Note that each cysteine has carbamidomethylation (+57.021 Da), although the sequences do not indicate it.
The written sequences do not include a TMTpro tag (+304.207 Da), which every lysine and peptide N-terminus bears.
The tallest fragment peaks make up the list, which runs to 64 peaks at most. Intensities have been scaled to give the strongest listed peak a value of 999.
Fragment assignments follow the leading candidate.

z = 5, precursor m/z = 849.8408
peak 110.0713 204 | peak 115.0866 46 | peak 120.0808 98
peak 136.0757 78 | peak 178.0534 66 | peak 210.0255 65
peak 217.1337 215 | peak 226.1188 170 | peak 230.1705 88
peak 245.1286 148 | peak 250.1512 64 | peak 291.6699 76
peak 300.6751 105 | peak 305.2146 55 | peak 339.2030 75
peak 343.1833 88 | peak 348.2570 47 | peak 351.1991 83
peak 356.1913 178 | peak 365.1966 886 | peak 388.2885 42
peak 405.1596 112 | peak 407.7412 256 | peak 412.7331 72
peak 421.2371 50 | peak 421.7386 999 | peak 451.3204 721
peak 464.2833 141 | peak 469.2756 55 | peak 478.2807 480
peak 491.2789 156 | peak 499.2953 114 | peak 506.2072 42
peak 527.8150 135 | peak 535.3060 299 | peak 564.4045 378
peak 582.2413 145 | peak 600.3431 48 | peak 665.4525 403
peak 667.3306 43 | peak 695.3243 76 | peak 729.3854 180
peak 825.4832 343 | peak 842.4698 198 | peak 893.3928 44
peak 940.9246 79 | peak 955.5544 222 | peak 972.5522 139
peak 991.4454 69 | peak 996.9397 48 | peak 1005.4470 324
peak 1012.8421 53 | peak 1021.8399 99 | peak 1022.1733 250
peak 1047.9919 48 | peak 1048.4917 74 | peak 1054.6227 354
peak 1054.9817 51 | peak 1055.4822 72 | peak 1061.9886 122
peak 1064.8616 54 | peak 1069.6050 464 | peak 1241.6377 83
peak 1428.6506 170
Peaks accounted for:
* 451.32 = y1 +K
* 564.40 = y2 +L
* 665.45 = y3 +T
* 825.48 = y4 +C
* 972.55 = y5 +F
* 1069.61 = y6 +P
* 535.31 = y6^2
* 499.30 = b2 +GH
* 250.15 = b2^2
* 600.34 = b3 +T
* 300.68 = b3^2
* 729.39 = b4 +E
* 365.20 = b4^2
* 842.47 = b5 +I
* 421.74 = b5^2
* 955.55 = b6 +I
* 478.28 = b6^2
* 1054.62 = b7 +V
* 527.82 = b7^2
* 1241.64 = b19^2
* 1021.84 = b24^3
* 291.67 = b3-H2O^2
* 356.19 = b4-H2O^2
* 412.73 = b5-H2O^2
* 469.28 = b6-H2O^2
* 217.13 = PF-CO internal
* 226.12 = PQ internal
* 245.13 = PF internal
* 339.20 = PQL internal
* 405.16 = PFC internal
* 506.21 = PFCT internal
* 582.24 = PPEEE internal
* 695.32 = PPEEEI internal
* 110.07 = H immonium
* 120.08 = F immonium
* 136.08 = Y immonium
* 305.21 = whole tag
* 1022.17 = b24^3 isotope
Candidate: GHTEIIVPQLTESYNSHRDPPEEEIPFCTLK
Estimated confidence: 0.90
Elemental formula: C176[13C]14H296N44[15N]4O59S; Theoretical neutral mass: 4244.1709 Da; Bonds covered: 14 of 30; From protein: Ubiquitin-like modifier-activating enzyme 6 (Uba6, Q8C7R4); Organism: Mus musculus; Neutral mass: 4244.168 Da; Stretches of unproven order: G1-H2, P8-D19, P20-E24

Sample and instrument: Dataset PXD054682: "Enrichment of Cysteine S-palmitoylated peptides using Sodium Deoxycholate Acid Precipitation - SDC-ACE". Organisms in this study: Acyrthosiphon pisum and Mus musculus. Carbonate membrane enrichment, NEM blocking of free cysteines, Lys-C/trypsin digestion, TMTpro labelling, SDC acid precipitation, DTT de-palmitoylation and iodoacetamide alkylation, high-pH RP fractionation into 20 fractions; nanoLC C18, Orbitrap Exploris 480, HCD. Recorded for this sample: material: tissue membrane protein fraction (pooled TMT mix of six tissues); tmt channels: kidney, heart, brain, liver, brown adipose tissue, white adipose tissue (2 replicates each), tissue mixture; extract: SDC-ACE enriched de-palmitoylated peptides; method: TMTpro labelling, high pH RP fractionation, Orbitrap Exploris 480, HCD; fraction: high pH fraction 05. Peptides were generated by digestion with trypsin. The peptide ions were fragmented by HCD.